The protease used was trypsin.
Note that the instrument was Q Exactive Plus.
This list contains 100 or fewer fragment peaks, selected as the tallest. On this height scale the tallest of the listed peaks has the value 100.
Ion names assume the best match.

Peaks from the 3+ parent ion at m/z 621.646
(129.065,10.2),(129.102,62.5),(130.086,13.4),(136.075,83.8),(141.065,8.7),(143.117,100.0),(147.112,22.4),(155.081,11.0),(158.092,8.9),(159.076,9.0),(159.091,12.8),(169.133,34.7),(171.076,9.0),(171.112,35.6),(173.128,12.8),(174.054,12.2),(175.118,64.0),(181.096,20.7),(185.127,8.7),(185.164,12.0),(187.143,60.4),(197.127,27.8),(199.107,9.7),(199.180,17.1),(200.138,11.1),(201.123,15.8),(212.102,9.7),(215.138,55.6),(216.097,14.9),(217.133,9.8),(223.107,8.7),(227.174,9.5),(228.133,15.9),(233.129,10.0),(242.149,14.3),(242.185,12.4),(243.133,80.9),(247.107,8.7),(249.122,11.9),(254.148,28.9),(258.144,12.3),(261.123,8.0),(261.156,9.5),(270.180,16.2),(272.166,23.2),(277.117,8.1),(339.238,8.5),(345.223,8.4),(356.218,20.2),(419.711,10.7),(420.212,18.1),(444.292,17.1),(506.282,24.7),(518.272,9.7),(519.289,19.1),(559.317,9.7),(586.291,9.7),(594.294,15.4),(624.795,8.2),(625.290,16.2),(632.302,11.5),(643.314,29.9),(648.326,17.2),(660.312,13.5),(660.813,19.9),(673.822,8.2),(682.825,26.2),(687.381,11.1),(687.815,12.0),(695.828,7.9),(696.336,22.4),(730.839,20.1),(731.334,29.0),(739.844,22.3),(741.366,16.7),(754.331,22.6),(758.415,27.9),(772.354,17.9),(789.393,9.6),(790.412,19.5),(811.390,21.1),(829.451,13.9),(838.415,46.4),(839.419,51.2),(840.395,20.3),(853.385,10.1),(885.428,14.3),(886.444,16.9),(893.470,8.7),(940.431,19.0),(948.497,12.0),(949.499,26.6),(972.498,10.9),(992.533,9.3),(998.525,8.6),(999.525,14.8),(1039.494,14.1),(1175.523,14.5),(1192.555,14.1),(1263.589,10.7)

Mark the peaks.
* 175.118 = y1 +R
* 519.289 = y4 +TKD
* 648.326 = y5 +E
* 811.390 = y6 +Y
* 940.431 = y7 +E
* 1039.494 = y8 +V
* 1192.555 = y9 +H[+15.9949]
* 1263.589 = y10 +A
* 632.302 = y10(2+)
* 682.825 = y11(2+) +T
* 739.844 = y12(2+) +N
* 171.112 = b2 +GI
* 158.092 = y1-NH3
* 1175.523 = y9-NH3
* 673.822 = y11-H2O(2+)
* 730.839 = y12-H2O(2+)
* 731.334 = y12-NH3(2+)
* 254.148 = b3-H2O
* 143.117 = a2
* 136.075 = imm. Y

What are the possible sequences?
* GITINTAH[+15.9949]VEYETKDR, probability 90%

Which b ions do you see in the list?
b2.

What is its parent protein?
Elongation factor Tu, chloroplastic (tufA, A0T0K6), residues 60 to 75.